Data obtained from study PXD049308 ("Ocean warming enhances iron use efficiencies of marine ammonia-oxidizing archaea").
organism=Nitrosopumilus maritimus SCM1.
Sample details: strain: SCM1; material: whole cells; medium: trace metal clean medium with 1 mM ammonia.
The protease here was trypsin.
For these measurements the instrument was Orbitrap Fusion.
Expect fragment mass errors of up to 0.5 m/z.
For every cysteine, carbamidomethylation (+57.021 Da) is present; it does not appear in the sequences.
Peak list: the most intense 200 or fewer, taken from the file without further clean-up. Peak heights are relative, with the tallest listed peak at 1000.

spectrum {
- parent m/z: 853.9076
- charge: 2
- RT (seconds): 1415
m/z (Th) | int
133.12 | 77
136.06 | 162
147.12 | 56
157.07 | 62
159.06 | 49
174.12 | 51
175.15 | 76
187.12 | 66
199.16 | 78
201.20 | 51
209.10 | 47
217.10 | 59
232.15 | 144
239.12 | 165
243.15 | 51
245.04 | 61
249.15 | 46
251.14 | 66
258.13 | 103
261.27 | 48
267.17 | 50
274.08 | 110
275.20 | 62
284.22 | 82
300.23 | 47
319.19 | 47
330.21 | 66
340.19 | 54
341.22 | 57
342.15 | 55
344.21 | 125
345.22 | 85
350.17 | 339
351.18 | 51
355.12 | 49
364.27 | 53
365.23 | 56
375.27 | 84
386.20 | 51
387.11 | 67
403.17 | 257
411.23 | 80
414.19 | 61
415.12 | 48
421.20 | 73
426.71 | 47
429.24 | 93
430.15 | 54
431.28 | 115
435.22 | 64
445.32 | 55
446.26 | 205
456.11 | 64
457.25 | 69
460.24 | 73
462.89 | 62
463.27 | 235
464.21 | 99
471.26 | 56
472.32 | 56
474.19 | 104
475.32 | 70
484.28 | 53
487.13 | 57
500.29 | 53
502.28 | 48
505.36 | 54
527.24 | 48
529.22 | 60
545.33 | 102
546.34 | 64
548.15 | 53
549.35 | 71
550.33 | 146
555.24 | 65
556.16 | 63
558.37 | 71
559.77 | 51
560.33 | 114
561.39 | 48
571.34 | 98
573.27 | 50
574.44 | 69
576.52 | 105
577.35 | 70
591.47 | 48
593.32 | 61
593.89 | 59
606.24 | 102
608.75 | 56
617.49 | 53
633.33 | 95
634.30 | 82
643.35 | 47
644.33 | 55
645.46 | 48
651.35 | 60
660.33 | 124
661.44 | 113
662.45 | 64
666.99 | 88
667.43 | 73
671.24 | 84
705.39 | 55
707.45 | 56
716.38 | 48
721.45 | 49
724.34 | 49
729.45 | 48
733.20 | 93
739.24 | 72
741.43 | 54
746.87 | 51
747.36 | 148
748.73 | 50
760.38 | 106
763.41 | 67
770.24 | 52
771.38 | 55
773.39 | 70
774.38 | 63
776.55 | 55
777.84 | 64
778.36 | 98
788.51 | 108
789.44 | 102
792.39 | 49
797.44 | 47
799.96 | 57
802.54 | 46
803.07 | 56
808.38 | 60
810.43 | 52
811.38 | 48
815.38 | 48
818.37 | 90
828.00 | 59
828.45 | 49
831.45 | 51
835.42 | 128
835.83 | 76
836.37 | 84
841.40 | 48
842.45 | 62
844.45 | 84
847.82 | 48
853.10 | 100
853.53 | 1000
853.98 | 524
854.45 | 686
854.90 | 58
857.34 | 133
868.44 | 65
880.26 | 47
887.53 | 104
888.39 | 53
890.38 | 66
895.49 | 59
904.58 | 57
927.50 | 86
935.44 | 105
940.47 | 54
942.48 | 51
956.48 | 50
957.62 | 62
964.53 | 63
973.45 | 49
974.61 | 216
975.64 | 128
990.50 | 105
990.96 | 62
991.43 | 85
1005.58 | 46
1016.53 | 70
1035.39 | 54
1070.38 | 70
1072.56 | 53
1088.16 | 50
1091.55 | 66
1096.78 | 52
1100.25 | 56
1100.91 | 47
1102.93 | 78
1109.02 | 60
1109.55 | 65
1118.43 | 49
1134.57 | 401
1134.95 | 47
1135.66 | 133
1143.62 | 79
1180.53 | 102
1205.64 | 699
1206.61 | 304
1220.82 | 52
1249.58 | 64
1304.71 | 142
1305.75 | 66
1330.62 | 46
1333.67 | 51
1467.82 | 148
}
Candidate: TGDEVACSVQDVTIGR
Assignment confidence: firm
Mass error: +3.8 ppm; Intensity explained: 23%; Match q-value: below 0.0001; Species: Nitrosopumilus maritimus; Order taken from the database: T1-G2
Fragment ions: b2 = 159.06; y1 = 175.15; y2 = 232.15; b3 = 274.08; y3 = 345.22; b4 = 403.17; y4-NH3 = 429.24; y4 = 446.26; a5 = 474.19; b5-H2O = 484.28; b5 = 502.28; y5 = 545.33; b6-H2O = 555.24; b6 = 573.27; y6-NH3 = 643.35; y6 = 660.33; a7 = 705.39; b7 = 733.20; y7-NH3 = 771.38; y7 = 788.51; y8 = 887.53; y8 13C = 888.39; y9-H2O = 956.48; y9 = 974.61; y9 13C = 975.64; y10 = 1134.57; y11 = 1205.64; y11 13C = 1206.61; y12 = 1304.71; y12 13C = 1305.75